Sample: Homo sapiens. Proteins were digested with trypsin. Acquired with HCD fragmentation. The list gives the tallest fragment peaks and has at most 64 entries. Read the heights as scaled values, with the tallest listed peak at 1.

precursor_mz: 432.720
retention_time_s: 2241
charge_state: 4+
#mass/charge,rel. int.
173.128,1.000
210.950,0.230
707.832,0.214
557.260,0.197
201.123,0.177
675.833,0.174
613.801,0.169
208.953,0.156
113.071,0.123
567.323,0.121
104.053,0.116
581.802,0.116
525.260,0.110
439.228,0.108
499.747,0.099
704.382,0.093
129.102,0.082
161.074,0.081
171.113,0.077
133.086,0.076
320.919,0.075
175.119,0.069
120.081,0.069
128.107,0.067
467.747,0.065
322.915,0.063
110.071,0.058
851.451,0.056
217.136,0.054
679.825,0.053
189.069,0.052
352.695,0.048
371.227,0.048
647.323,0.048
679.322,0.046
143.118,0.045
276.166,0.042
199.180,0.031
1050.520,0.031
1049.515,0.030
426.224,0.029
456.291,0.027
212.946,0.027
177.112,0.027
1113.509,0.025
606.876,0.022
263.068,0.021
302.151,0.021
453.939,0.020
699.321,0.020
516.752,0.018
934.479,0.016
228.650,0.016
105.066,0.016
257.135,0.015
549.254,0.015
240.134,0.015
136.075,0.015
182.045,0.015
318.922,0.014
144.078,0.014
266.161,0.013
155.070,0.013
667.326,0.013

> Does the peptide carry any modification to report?
Yes. On the peptide: oxidation on M8.

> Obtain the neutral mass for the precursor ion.
Taking the proton mass 1.00728 off the m/z and then multiplying by 4 gives 1726.851 Da.

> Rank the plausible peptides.
SIIGMIDM(ox)FHKYTR (very high)

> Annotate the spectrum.
mz,ion
173.128,a2
707.832,y11²⁺
557.260,y8²⁺
201.123,b2
675.833,y11-CH4SO²⁺
613.801,y9²⁺
567.323,y4
104.053,imm M
581.802,y9-CH4SO²⁺
525.260,y8-CH4SO²⁺
439.228,y3
499.747,y7²⁺
704.382,y5
161.074,int(GM-CO)
171.113,int(IG)
175.119,y1
120.081,imm F
467.747,y7-CH4SO²⁺
110.071,imm H
851.451,y6
679.825,y10²⁺ iso1
189.069,int(GM)
352.695,y5²⁺
371.227,b4
647.323,y10-CH4SO²⁺
679.322,y10²⁺
143.118,int(IG-CO)
276.166,y2
1050.520,y8-CH4SO iso1
1049.515,y8-CH4SO
1113.509,y8
263.068,int(DM(ox))
302.151,int(IGM)
699.321,y11-NH3²⁺
136.075,imm Y
266.161,int(HK)

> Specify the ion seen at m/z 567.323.
At m/z 567.323 the ion is y4, which denotes the last 4 residues (KYTR), charge 1+.